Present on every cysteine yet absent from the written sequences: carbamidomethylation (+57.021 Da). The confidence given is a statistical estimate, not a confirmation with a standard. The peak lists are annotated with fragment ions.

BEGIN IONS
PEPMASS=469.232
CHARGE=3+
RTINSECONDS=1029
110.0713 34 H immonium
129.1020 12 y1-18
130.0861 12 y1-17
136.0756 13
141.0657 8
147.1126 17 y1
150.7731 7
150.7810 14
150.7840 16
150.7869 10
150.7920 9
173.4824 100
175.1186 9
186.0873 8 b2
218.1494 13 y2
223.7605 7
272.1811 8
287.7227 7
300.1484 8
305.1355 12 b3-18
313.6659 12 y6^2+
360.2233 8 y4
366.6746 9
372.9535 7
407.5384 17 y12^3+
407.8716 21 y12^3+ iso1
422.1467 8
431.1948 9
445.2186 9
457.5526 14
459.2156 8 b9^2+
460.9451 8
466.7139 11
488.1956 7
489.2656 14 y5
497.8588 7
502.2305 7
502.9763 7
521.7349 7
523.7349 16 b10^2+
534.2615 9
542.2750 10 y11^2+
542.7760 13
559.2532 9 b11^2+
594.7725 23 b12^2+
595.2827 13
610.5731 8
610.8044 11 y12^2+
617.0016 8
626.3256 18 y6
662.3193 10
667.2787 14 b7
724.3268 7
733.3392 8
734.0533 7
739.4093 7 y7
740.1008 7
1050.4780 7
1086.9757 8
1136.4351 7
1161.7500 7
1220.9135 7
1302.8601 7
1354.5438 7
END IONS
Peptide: GQHGESALHEAAAK [99%]
Modifications: none; Calculated monoisotopic mass: 1404.6746 Da; Share of listed intensity explained: 39%; Bonds covered: 9 of 13; Measured neutral mass: 1404.674 Da; Stretches of unproven order: G1-Q2, G4-A7

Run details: Organism of origin: Chlamydomonas reinhardtii. Recorded for this sample: material: soluble secretome of mating gametes; extract: SDS-PAGE gel slice, tryptic digest. Enzymatic digestion was performed using trypsin. Acquisition: HCD on Orbitrap Fusion.